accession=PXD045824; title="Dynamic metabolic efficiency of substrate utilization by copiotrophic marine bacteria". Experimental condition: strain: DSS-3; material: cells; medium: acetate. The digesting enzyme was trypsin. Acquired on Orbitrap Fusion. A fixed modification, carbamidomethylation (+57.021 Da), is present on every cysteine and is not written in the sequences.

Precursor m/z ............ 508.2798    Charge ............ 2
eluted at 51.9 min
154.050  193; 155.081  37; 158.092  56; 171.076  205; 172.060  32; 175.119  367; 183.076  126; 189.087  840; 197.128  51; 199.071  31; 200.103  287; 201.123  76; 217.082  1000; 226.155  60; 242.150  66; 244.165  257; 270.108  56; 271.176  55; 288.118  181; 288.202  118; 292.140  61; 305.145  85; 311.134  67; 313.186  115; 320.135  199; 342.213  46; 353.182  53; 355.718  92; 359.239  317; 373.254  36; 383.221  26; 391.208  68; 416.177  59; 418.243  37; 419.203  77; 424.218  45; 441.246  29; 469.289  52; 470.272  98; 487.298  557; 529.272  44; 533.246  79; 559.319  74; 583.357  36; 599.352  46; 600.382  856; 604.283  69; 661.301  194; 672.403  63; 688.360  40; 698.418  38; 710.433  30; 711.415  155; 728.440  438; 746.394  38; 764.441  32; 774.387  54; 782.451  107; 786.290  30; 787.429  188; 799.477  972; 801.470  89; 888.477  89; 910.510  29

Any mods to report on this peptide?
None to report.

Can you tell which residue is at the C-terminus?
Arginine, written R.

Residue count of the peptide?
Its length is 9 residues.

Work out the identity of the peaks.
| m/z | ion |
|---|---|
| 158.09 | y(1)-NH3 |
| 175.12 | y(1) |
| 189.09 | a(2) |
| 199.07 | b(2)-H2O |
| 200.10 | int AQ |
| 217.08 | b(2) |
| 242.15 | int QL |
| 270.11 | b(3)-H2O |
| 271.18 | y(2)-NH3 |
| 288.12 | b(3) |
| 288.20 | y(2) |
| 313.19 | int AQL |
| 342.21 | y(3)-NH3 |
| 359.24 | y(3) |
| 416.18 | b(4) |
| 441.25 | int AQLQ |
| 469.29 | y(4)-H2O |
| 470.27 | y(4)-NH3 |
| 487.30 | y(4) |
| 583.36 | y(5)-NH3 |
| 600.38 | y(5) |
| 711.42 | y(6)-NH3 |
| 728.44 | y(6) |
| 782.45 | y(7)-NH3 |
| 799.48 | y(7) |
| 910.51 | y(8)-H2O |

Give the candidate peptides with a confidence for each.
SEAQLQAIR
How sure: 99%
Also possible: none

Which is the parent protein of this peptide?
Oligopeptide/dipeptide ABC transporter, ATP-binding protein (SPO3777, Q5LLY8, Ruegeria pomeroyi), residues 91 to 99.